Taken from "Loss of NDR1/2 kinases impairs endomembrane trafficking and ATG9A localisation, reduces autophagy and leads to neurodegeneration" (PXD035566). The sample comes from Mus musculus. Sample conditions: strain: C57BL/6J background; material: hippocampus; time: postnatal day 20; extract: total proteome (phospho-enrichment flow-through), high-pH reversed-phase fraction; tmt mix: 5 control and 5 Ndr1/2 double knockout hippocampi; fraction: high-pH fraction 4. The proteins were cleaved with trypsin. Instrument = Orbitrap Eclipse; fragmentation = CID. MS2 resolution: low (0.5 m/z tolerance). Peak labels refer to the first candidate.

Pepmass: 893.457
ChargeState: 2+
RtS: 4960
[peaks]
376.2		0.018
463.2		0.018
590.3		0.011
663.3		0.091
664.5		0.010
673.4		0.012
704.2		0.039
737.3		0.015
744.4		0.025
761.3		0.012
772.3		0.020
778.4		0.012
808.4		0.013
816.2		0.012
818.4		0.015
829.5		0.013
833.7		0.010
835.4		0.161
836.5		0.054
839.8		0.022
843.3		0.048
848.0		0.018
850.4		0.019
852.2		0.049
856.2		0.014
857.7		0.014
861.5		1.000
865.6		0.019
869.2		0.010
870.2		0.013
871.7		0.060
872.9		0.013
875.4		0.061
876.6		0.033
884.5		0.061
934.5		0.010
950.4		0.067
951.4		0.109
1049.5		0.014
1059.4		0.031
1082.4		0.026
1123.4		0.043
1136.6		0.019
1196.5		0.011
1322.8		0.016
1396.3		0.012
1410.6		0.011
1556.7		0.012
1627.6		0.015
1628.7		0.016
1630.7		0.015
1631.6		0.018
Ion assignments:
* 376.2 = y1 +K[+229.1629]
* 463.2 = y2 +S
* 663.3 = y4 +SI
* 778.4 = y5 +D
* 835.4 = y6 +G
* 950.4 = y7 +N[+0.9840]
* 951.4 = b6
* 1123.4 = b8 +GD
* 1410.6 = b11 +SIS
* 884.5 = p-H2O++
* 664.5 = y4 13C
* 836.5 = y6 13C
Putative peptide: [+229.1629]-SM[+15.9949]WSVN[+0.9840]GDSISK[+229.1629]
Confidence: 0.85
Other possibilities: [+229.1629]-SMW[+15.9949]SVN[+0.9840]GDSISK[+229.1629] (prob. 0.10)
Mods: a TMT 6/10/11-plex tag on the N-terminus, oxidation on M2, deamidation on N6 and a TMT 6/10/11-plex tag on K12; Molecular formula: C71[13C]8H126N16[15N]2O26S; Share of listed intensity explained: 27%; From protein: Synaptojanin-1 (Synj1, Q8CHC4); Species: Mus musculus; Precursor neutral mass: 1784.899 Da